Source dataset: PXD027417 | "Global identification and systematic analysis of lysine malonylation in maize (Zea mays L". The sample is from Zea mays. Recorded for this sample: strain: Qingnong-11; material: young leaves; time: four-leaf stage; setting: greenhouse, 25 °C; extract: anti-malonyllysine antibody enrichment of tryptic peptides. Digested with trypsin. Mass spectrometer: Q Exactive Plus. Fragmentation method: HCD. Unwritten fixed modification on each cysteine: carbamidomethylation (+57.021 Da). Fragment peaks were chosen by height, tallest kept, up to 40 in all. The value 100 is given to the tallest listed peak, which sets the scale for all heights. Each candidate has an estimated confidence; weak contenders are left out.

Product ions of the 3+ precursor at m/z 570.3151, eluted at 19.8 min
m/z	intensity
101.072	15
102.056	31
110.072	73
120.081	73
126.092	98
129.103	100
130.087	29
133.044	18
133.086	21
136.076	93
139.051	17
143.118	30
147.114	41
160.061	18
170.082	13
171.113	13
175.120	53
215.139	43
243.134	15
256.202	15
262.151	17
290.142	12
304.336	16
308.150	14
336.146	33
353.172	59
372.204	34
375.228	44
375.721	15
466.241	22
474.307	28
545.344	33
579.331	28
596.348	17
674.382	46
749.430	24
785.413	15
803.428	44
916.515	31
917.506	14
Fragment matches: 110.07 imm(H), 175.12 y1, 674.38 y6, 803.43 y7, 545.34 y5, 916.52 y8, 102.06 imm(E), 474.31 y4, 579.33 b5, 466.24 b4, 262.15 y2, 785.41 y7-H2O, 917.51 y8 isotope
Top candidate: KEAHIK(+86.00)IEEAVLSR
Conf.: 99%
Modifications: malonylation on K6 | Calculated mass: 1707.9155 Da | Precursor mass error: +4.6 ppm | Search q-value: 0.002 | Measured neutral mass: 1707.923 Da